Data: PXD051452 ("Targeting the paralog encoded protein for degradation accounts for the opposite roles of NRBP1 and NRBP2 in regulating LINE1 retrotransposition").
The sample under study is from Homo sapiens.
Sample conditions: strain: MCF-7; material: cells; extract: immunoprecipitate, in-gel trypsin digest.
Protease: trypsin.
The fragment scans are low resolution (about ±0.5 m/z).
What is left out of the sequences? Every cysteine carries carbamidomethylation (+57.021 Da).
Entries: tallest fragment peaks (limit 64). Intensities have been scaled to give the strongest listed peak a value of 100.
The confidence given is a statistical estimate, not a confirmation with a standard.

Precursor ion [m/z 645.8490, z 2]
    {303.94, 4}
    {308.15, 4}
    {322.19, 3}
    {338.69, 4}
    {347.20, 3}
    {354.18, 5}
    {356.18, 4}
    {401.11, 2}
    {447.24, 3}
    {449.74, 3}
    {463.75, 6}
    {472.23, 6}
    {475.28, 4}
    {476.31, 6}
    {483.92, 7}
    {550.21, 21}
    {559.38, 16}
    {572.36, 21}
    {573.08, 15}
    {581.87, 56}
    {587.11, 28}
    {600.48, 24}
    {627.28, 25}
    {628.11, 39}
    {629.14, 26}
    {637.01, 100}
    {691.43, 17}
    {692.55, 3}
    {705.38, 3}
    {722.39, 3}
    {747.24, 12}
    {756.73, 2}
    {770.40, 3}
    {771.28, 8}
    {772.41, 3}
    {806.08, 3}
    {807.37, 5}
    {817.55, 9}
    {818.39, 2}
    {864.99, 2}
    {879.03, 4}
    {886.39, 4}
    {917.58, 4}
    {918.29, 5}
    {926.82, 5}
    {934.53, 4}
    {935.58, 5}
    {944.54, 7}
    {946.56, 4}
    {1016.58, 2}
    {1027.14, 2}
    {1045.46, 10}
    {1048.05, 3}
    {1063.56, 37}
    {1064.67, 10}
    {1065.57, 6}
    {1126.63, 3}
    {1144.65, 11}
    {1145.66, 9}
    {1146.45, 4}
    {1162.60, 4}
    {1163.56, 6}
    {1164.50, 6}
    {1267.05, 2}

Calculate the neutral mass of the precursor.
Neutral mass: 1289.683 Da; formula: (m/z − 1.00728) × 2.

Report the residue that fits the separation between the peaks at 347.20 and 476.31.
The spacing comes out at 129.11. That corresponds to glutamate (E), residue mass 129.04.

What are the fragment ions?
| m/z | ion |
|---|---|
| 347.20 | y3 +TVK |
| 476.31 | y4 +E |
| 691.43 | y6 +SK |
| 934.53 | y8 +QD |
| 1063.56 | y9 +E |
| 1162.60 | y10 +V |
| 581.87 | y10^2 |
| 600.48 | b5 |
| 944.54 | b8 +SKE |
| 1045.46 | b9 +T |
| 1144.65 | b10 +V |
| 917.58 | y8-NH3 |
| 1126.63 | b10-H2O |
| 572.36 | a5 |
| 573.08 | b10^2 or y10-H2O^2 |
| 637.01 | parent-H2O^2 |
| 692.55 | y6 isotope |
| 1064.67 | y9 isotope |
| 1145.66 | b10 isotope |

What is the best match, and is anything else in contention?
KVEQDSKETVK
Estimated confidence: high, 99%

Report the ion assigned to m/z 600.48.
The ion observed at m/z 600.48 is b5. It represents the first 5 residues (KVEQD), charge 1+.

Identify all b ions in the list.
b5, b8, b9 and b10.

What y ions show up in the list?
y3, y4, y6, y8, y9 and y10.

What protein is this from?
PHD finger protein 3 (PHF3, Q92576), residues 317 to 327.